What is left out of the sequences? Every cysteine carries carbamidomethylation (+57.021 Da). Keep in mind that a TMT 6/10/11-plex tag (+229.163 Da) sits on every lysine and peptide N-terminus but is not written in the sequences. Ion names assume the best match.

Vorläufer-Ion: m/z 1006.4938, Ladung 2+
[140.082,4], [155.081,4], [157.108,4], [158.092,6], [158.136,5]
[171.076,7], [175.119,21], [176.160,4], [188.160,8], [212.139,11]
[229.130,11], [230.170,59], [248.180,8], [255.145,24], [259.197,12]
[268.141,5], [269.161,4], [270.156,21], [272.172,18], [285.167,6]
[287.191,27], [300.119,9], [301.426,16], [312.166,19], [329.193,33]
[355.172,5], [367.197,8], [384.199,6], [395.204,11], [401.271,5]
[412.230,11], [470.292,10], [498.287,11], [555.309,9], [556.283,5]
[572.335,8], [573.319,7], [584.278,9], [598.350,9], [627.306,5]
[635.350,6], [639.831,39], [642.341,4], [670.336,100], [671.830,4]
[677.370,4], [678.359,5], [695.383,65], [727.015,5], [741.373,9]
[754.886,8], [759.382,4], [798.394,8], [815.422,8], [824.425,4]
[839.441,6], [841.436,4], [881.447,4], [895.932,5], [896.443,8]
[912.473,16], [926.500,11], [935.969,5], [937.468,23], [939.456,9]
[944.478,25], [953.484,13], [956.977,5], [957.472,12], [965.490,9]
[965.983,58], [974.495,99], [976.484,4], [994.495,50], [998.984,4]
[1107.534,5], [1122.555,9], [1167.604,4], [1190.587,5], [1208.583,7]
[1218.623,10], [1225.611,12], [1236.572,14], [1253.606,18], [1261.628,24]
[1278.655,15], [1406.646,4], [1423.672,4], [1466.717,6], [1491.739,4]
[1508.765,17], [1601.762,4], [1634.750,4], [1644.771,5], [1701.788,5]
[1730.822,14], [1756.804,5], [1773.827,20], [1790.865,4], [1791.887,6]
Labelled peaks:
y_1 +R: 175.12
y_2 +P: 272.17
y_3 +G: 329.19
y_7: 759.38
y_13^2: 671.83
b_1 +G: 287.19
b_3 +PN: 498.29
b_4 +G: 555.31
b_5 +D: 670.34
b_6 +A: 741.37
b_7 +G: 798.39
b_11: 1253.61
b_11^2: 627.31
b_13 +P[+15.9949]G: 1423.67
y_1-H2O: 157.11
y_1-NH3: 158.09
y_2-NH3: 255.15
y_3-NH3: 312.17
y_4-CH4SO: 412.23
y_7-CH4SO: 695.38
y_8-CH4SO: 824.43
y_9-CH4SO: 881.45
y_10-CH4SO: 994.50
y_13-CH4SO: 1278.66
y_13-CH4SO^2: 639.83
b_8-NH3: 937.47
b_10-NH3: 1107.53
b_11-NH3: 1236.57
b_13-NH3: 1406.65
a_1: 259.20
a_3: 470.29
a_5: 642.34
a_11: 1225.61
p-CH4SO^2: 974.50
internal AGR: 285.17
internal P[+15.9949]GE: 300.12
internal GRP[+15.9949]G: 384.20
tag ion: 230.17
Rank 1: GPNGDAGRP[+15.9949]GEP[+15.9949]GLM[+15.9949]GPR
P(correct): 75%
Neutral mass: 2010.973 Da

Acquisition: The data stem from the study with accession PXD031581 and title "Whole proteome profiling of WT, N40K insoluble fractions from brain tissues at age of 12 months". The sample analysed here came from Mus musculus. Recorded for this sample: run type: fraction series; material: hippocampus; time: 12 months of age; extract: RIPA-insoluble fraction (8 M urea, 2% SDS); tmt mix: wild type and N40K transgenic; fraction: 28. Enzyme used for proteolysis: trypsin. Note that the data were acquired on Q Exactive HF with HCD fragmentation.